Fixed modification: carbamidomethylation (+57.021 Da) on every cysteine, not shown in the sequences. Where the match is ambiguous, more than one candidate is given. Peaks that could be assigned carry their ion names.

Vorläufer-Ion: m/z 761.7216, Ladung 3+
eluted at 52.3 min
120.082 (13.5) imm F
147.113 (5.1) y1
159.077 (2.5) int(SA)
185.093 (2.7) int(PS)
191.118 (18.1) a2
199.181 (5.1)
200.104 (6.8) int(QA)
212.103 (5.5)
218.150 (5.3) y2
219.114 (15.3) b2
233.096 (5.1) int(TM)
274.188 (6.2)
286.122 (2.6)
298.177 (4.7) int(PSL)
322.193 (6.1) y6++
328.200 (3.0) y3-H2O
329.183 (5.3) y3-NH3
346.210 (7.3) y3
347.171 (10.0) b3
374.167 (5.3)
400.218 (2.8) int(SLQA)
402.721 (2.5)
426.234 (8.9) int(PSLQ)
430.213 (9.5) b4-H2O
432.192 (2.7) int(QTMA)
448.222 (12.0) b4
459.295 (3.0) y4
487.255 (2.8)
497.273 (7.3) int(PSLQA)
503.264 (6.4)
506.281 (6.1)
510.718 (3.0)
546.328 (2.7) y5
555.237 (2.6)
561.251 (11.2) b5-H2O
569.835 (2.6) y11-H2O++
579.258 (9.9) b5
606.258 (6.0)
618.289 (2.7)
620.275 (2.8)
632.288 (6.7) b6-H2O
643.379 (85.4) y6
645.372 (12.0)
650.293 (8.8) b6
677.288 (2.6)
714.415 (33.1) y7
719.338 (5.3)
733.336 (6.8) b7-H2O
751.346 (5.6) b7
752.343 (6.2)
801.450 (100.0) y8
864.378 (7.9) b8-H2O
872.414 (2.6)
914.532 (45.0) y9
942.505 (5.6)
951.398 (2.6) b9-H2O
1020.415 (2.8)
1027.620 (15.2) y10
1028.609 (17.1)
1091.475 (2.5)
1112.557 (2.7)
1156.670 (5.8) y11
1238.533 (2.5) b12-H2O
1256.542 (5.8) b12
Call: AFQTMATMSSAQ(deam)LISAPSLQAK (likely) / AFQTMATMSSAQLISAPSLQAK picked at isotope +1 (long shot)
The extra dalton could be deamidation or an isotope peak.
Protein match: Transcriptional enhancer factor TEF-4 (TEAD2, Q15562)
Measured neutral mass: 2282.143 Da

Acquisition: Sampled organism(s): Homo sapiens. The digest was prepared with trypsin. Peptides were fragmented with HCD.